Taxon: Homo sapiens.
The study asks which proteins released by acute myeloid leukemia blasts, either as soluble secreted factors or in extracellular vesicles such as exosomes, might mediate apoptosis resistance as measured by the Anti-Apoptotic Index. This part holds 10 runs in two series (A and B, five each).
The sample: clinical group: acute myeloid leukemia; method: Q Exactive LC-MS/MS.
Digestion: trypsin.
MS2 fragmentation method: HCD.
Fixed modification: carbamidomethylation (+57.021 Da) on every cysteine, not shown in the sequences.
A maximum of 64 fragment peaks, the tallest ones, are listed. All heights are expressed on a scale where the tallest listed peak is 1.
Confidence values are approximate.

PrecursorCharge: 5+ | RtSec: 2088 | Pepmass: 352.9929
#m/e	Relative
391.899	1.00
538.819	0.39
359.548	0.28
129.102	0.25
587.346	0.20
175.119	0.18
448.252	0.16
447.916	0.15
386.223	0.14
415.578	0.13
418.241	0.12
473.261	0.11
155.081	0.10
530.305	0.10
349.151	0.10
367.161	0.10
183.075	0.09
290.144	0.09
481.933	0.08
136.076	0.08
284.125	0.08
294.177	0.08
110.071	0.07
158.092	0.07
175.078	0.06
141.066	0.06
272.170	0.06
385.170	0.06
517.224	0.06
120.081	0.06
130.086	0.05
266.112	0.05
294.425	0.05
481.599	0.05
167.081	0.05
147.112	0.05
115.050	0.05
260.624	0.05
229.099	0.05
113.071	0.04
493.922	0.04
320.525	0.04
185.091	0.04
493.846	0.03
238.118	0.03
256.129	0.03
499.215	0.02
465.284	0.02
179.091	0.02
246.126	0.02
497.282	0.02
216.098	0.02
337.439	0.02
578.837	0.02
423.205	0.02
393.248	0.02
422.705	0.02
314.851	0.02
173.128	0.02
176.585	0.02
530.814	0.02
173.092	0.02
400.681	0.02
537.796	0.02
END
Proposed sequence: EATTNAPFRLNKKDR
Certainty: very high, 99%
Mods: none
Backbone bonds with an ion: 7 of 14
Source protein: Leukocyte elastase inhibitor (SERPINB1, P30740)
What each peak is: Imm-F at 120.081, y1-NH3 at 158.092, a2 at 173.092, y1 at 175.119, b2-H2O at 183.075, internal-TN at 216.098, b3-H2O at 284.125, y2 at 290.144, y8 3+ at 359.548, b4-H2O at 385.170, y9 3+ at 391.899, y10 3+ at 415.578, y3 at 418.241, y7 2+ at 465.284, b5-H2O at 499.215, b5 at 517.224, y8-NH3 2+ at 530.305, y8 2+ at 538.819, y9-NH3 2+ at 578.837, y9 2+ at 587.346